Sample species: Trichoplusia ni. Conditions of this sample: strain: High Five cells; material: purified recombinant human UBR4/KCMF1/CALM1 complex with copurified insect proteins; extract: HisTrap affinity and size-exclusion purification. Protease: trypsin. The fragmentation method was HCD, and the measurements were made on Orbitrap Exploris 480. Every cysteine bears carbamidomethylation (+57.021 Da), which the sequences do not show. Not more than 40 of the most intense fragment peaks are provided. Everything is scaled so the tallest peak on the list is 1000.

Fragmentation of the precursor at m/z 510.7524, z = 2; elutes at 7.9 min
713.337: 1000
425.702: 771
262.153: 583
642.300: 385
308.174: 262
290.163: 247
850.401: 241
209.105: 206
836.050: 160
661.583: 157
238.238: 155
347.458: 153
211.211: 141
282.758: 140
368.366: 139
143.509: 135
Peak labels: {"262.15": "y2 +SR", "642.30": "y5 +QHD", "713.34": "y6 +A", "850.40": "y7 +H", "425.70": "y7++", "308.17": "b3 +AVH", "290.16": "b3-H2O", "209.11": "internal HA"}
Proposed peptide: AVHAQHDSR (99%)
Formula: C41H65N17O14
Monoisotopic mass: 1019.4897 Da
Bonds covered: 4 of 8
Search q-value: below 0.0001
From protein: Probable ubiquitin carboxyl-terminal hydrolase FAF-X (LOC113493011, A0A7E5VE91)
Protein's organism: Trichoplusia ni
Observed mass: 1019.490 Da
Stretches of unproven order: A1-V2, Q5-D7, S8-R9